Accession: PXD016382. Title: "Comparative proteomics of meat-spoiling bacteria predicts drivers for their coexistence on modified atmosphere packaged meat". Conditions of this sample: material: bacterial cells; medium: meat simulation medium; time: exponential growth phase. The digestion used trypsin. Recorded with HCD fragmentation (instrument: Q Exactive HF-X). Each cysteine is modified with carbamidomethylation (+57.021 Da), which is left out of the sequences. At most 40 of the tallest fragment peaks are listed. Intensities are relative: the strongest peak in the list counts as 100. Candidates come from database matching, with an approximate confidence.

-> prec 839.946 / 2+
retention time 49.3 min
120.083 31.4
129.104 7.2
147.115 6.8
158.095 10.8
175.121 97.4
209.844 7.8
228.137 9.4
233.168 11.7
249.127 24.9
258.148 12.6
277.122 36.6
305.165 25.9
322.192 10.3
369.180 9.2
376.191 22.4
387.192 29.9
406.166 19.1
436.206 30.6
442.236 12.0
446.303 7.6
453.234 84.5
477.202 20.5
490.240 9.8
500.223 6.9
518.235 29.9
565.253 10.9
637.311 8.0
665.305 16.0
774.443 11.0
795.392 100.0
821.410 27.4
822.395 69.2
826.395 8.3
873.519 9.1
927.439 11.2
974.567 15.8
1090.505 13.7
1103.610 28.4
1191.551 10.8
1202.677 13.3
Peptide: FEEAVETVQEASVLK
Posterior probability: 0.99
Molecular formula: C74H119N17O27 | Calculated mass: 1677.8461 Da | Bond coverage: 9 of 14 | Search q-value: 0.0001 | Organism: Brochothrix thermosphacta | Measured neutral mass: 1677.877 Da
Fragment ions:
mz,ion
277.12,b2
120.08,immonium F
387.19,int EASV
1103.61,y10
249.13,a2
477.20,b4
406.17,b3
974.57,y9
1202.68,y11
258.15,int ASV
774.44,y7
873.52,y8
446.30,y4
129.10,y1-18
147.12,y1
Probable second peptide in the scan: IFDLTYTTSDSTTSK, charge 2, m/z 840.42; its peaks: b3 376.19, y8 826.40, y9 927.44, y10 1090.51, y11 1191.55